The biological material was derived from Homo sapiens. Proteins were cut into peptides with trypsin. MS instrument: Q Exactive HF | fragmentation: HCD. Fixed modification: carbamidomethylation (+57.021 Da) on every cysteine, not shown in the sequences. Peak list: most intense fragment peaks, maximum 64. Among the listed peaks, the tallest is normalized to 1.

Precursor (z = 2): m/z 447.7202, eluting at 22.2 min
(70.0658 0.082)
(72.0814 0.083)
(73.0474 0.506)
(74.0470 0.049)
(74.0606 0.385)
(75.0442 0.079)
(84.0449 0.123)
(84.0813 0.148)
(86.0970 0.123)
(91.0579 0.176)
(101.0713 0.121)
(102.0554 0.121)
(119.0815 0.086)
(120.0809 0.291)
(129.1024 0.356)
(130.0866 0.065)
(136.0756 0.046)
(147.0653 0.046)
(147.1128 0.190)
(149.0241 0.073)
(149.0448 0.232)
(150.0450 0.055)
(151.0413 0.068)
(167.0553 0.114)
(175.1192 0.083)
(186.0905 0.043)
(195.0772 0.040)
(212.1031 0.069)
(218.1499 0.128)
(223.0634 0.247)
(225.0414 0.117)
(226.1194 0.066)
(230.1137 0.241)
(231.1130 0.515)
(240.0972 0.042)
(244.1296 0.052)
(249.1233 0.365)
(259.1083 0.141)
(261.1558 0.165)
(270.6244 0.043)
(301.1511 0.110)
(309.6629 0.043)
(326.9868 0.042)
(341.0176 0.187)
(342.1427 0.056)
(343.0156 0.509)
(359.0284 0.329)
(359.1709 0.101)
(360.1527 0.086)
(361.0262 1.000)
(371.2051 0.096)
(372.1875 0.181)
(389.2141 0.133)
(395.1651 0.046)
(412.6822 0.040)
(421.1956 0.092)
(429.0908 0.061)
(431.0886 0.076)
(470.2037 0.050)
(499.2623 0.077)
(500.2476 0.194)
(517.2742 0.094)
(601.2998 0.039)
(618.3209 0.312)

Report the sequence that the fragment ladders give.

Neutral precursor mass: 893.426 Da, from m/z 447.7202 at charge 2+.

y ladder, read from the C-terminal end, beginning with water plus a proton (19.018):
y1 147.1128: +128.0950 = K
y2 261.1558: +114.0430 = N
y3 389.2141: +128.0583 = Q
y4 517.2742: +128.0601 = Q
y5 618.3209: +101.0467 = T
What is left from the last y ion to MH+: 276.11 = a gap consistent with E + F

Putting the steps together: <276.11>TQQNK. This is not a full sequence.

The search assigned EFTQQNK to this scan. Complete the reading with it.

276.11: EF, 276.111 by calculation
Calculated mass 893.424 Da; observed 893.426 Da.

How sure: 0.99
Identified fragments:
- y1, 147.1128
- y2, 261.1558
- y3, 389.2141
- y4, 517.2742
- y5, 618.3209
- y5²⁺, 309.6629
- y1-H2O, 129.1024
- y1-NH3, 130.0866
- y2-NH3, 244.1296
- y3-H2O, 371.2051
- y3-NH3, 372.1875
- y4-H2O, 499.2623
- y4-NH3, 500.2476
- y5-NH3, 601.2998
- y5-NH3²⁺, 301.1511
- b2-H2O, 259.1083
- b3-H2O, 360.1527
- a1, 102.0554
- a2, 249.1233
- immonium T, 74.0606
- immonium E-H2O, 84.0449
- immonium K-NH3, 84.0813
- immonium Q, 101.0713
- immonium F, 120.0809